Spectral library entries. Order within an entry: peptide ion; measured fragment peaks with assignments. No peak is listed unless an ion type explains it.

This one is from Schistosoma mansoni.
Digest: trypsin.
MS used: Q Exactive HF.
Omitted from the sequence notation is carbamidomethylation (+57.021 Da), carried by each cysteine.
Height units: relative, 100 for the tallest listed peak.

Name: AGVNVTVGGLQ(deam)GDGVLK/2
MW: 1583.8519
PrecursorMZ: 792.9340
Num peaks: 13
129.102 32 y1-H2O
147.112 13 y1
214.118 17 int. VGG
228.134 13 b3
325.151 11 b4-NH3
342.178 8 b4
416.286 20 y4
588.337 13 y6
698.373 11 b8
717.384 12 y7
944.504 82 y10
1043.571 18 y11
1144.623 100 y12
Confidence: 98%

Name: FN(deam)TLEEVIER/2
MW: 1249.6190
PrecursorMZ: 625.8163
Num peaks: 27
102.055 2 imm E
112.087 2 imm R-NH3
120.081 100 imm F
158.092 2 y1-NH3
175.118 22 y1
187.144 6 int. TL-CO
189.087 3 int. N(deam)T-CO
201.123 6 int. EV-CO
215.139 4 int. TL
217.081 3 int. N(deam)T
229.118 2 int. EV
243.134 3 int. LE
259.092 2 int. EE
263.102 11 b2
287.137 2 y2-NH3
304.161 3 y2
346.138 2 b3-H2O
364.150 4 b3
400.218 3 y3-NH3
417.244 14 y3
516.313 20 y4
645.355 42 y5
756.386 5 y6-H2O
774.397 74 y6
887.481 69 y7
988.528 49 y8
1103.556 37 y9
Confidence: 99%

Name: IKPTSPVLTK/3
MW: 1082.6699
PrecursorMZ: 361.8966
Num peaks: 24
84.081 61 imm K-NH3
86.097 100 imm L/I
101.108 4 imm K
129.102 100 y1-H2O
130.086 27 y1-NH3
147.112 49 y1
230.150 13 y2-H2O
248.160 51 y2
268.129 20 int. PTS-H2O
279.186 7 y5++
286.140 8 int. PTS
303.683 4 b6-H2O++
310.210 11 int. PVL
343.234 6 y3-H2O
411.261 8 int. PVLT
414.234 8 int. KPTS
460.312 36 y4
509.308 5 b5-H2O
527.320 8 b5
539.357 6 y5-H2O
557.365 41 y5
644.397 5 y6
745.444 9 y7
842.497 4 y8
Confidence: 99%

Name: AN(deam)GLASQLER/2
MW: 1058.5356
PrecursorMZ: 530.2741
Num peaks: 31
84.045 4 imm E-H2O
86.097 54 imm L/I
101.071 5 imm Q
102.055 2 imm E
143.117 4 int. GL-CO
145.061 4 int. N(deam)G-CO
157.133 2 int. LA-CO
158.092 3 y1-NH3
171.112 2 int. GL
173.055 1 int. N(deam)G
175.119 15 y1
185.128 2 int. LA
187.071 6 b2
216.098 2 a3
242.150 2 int. QL
243.134 2 int. LE
244.092 8 b3
286.140 8 int. N(deam)GL
304.162 2 y2
329.181 22 a4
357.177 3 b4
400.219 5 y3-NH3
417.243 8 y3
545.303 10 y4
632.334 59 y5
685.363 5 y6-H2O
686.349 2 y6-NH3
703.371 100 y6
816.458 17 y7
873.475 27 y8
988.508 2 y9
Confidence: 99%